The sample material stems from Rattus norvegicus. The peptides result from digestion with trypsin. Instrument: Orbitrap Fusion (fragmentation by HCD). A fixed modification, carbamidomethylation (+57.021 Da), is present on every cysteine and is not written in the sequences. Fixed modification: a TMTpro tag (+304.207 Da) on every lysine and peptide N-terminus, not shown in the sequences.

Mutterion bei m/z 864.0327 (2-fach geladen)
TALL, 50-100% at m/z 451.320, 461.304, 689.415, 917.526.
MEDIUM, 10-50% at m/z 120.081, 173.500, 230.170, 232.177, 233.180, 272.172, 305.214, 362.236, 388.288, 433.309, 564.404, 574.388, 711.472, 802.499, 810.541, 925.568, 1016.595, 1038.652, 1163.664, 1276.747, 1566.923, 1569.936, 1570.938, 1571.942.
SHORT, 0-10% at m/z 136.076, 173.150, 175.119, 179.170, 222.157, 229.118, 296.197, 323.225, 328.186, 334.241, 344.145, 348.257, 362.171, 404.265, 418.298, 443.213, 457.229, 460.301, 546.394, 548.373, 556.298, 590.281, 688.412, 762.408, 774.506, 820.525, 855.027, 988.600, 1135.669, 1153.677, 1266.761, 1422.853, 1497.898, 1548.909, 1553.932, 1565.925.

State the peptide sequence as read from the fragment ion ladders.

The precursor is at m/z 864.0327, its charge is 2+, and its neutral mass is 1726.051 Da.

Here is the y series, read from the C-terminus and starting from water plus a proton (19.018):
y1 451.320: +432.302 = K(+304.21)
y2 564.404: +113.084 = L/I
y3 711.472: +147.068 = F
y4 810.541: +99.069 = V
y5 925.568: +115.027 = D
y6 1038.652: +113.084 = L/I
y7 1153.677: +115.025 = D
y8 1266.761: +113.084 = L/I
MH+ - last y ion: 460.30 = a gap that could be R, or G + V, after taking off the terminal +304.21

b series, N-terminal residue first, counted from a proton (1.007):
b1 362.236: +361.229 = G with the terminal +304.21
b2 461.304: +99.068 = V
b3 574.388: +113.084 = L/I
b4 689.415: +115.027 = D
b5 802.499: +113.084 = L/I
b6 917.526: +115.027 = D
b7 1016.595: +99.069 = V
b8 1163.664: +147.069 = F
b9 1276.747: +113.083 = L/I
Delta (MH+ - H2O - last b): 432.30 = K(+304.21)

Sequence matched: GVIDLDVFLK (theoretical mass 1726.053 Da). The steps do not tell L from I, so the letters chosen there are not shown by the ladders.

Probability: 0.99
Annotation: 120.081 -> immonium F, 229.118 -> int. ID, 305.214 -> cleaved tag, 328.186 -> int. VID, 334.241 -> a1, 344.145 -> int. DLD, 362.171 -> int. DVF, 362.236 -> b1, 433.309 -> a2, 443.213 -> int. DLDV, 451.320 -> y1, 457.229 -> int. IDLD, 461.304 -> b2, 546.394 -> a3, 564.404 -> y2, 574.388 -> b3, 689.415 -> b4, 711.472 -> y3, 774.506 -> a5, 802.499 -> b5, 810.541 -> y4, 855.027 -> p-H2O^2, 917.526 -> b6, 925.568 -> y5, 988.600 -> a7, 1016.595 -> b7, 1038.652 -> y6, 1135.669 -> y7-H2O, 1153.677 -> y7, 1163.664 -> b8, 1266.761 -> y8, 1276.747 -> b9